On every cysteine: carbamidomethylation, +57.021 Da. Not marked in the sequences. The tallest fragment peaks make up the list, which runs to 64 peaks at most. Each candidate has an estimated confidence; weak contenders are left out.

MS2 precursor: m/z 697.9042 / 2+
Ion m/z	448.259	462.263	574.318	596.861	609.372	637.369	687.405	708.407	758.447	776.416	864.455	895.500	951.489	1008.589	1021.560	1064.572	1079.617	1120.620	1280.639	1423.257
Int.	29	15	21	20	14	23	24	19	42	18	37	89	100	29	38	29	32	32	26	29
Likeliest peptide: TTLALHAIAEVQK (prob. 99%)
Modified residues: none; Elemental formula: C62H107N17O19; Calculated monoisotopic mass: 1393.7929 Da; Precursor error: +0.7 ppm; Cleavages seen: 9 of 12; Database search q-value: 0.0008
Peak labels: 895.500 -> y8 | 758.447 -> y7 | 1021.560 -> b10 | 1120.620 -> b11 | 1079.617 -> y10 | 448.259 -> y8++ | 1008.589 -> y9 | 687.405 -> y6 | 637.369 -> b6 | 574.318 -> y5 | 596.861 -> y11++ | 708.407 -> b7 | 609.372 -> a6

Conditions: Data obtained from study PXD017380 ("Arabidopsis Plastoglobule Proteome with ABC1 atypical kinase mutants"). Source species: Arabidopsis thaliana. Proteins were proteolysed with trypsin. Analysis was carried out on Q Exactive.